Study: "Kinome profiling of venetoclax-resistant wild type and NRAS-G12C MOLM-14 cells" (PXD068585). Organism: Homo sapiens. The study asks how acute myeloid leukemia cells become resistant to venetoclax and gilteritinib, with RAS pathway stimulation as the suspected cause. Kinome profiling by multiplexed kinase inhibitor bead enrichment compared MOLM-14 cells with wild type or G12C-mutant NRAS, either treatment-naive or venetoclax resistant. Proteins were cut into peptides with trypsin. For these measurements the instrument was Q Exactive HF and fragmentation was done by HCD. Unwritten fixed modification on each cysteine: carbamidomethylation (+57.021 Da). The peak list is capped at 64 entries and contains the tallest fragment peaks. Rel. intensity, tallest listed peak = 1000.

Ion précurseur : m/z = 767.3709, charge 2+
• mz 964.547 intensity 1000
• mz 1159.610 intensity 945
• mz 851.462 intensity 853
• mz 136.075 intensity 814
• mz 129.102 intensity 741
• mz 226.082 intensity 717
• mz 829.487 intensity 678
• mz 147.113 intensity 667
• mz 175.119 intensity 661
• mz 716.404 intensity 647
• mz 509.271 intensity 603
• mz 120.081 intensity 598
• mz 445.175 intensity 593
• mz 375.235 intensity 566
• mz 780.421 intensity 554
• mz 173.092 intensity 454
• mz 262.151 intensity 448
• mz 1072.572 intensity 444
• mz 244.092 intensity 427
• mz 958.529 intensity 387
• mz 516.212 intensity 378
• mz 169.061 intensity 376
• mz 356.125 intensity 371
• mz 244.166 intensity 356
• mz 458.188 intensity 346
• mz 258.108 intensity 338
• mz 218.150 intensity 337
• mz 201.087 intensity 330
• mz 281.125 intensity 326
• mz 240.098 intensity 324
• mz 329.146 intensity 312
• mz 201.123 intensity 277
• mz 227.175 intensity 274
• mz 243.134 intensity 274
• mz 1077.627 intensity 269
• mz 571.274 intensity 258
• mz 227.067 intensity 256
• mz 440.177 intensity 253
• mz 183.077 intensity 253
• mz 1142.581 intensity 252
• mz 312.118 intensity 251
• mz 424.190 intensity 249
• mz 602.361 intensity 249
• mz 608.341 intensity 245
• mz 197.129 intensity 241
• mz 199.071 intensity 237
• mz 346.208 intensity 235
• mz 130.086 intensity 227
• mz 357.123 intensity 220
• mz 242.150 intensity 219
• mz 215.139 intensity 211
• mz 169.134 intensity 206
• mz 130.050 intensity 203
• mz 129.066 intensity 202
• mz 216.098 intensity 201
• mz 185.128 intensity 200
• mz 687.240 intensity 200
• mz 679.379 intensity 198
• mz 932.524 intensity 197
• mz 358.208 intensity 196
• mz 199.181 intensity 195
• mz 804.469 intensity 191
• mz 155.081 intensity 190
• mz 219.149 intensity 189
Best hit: (+42.01)-SGGMSNELNNIISR
Reliability: 85%
Mods: acetylation on the N-terminus
Elemental formula: C61H104N20O24S
Share of listed intensity explained: 32%
Bond coverage: 11 of 13
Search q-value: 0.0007
Protein's organism: Homo sapiens
Precursor neutral mass: 1532.727 Da
Order taken from the database: N10-I11
Labelled peaks: y1 175.119 | y2 262.151 | y3 375.235 | y5 602.361 | y6 716.404 | y7 829.487 | y8 958.529 | y9 1072.572 | y10 1159.610 | b1 130.050 | b3 244.092 | y3-NH3 358.208 | y10-NH3 1142.581 | b2-H2O 169.061 | b3-H2O 226.082 | b4-H2O 357.123 | b7-H2O 687.240 | a3 216.098